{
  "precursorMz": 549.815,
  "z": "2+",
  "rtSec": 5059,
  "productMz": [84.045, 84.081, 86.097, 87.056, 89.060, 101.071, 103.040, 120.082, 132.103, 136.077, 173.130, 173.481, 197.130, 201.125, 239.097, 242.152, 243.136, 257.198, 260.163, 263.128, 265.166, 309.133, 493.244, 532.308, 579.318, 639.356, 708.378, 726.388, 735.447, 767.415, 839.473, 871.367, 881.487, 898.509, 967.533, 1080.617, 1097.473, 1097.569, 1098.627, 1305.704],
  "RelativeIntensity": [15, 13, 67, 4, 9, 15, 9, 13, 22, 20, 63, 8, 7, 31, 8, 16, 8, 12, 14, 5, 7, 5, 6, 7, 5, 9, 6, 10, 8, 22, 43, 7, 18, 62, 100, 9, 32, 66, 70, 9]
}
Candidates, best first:
  SLYKSFLQL	0.99
Modified residues: none; Calculated monoisotopic mass: 1097.6121 Da; Protein match: V-type proton ATPase 16 kDa proteolipid subunit c (ATP6V0C, P27449); Species: Homo sapiens; Precursor neutral mass: 1097.615 Da; Order not fixed by the main ion series: S1-L2, K4-S5
Interpreted peaks:
- 967.533: b8
- 1098.627: p
- 86.097: L/I immonium
- 173.130: a2
- 898.509: y7
- 839.473: b7
- 201.125: b2
- 132.103: y1
- 136.077: Y immonium
- 881.487: y7-NH3
- 242.152: y2-H2O
- 84.045: Q-NH3 immonium
- 101.071: Q immonium
- 260.163: y2
- 84.081: K-NH3 immonium
- 120.082: F immonium
- 726.388: b6
- 243.136: y2-NH3
- 735.447: y6
- 708.378: b6-H2O
- 579.318: b5

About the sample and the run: Material from Homo sapiens was analysed. Recorded for this sample: run type: fraction series; strain: SK-N-MC expressing HLA-A*02:01; material: cells; health: Ewing sarcoma; treatment: untreated; extract: HLA class I peptides (bb7.2 immunoprecipitation); fraction: 5. The workflow contained no protease digestion step. Acquisition was done on Orbitrap Fusion.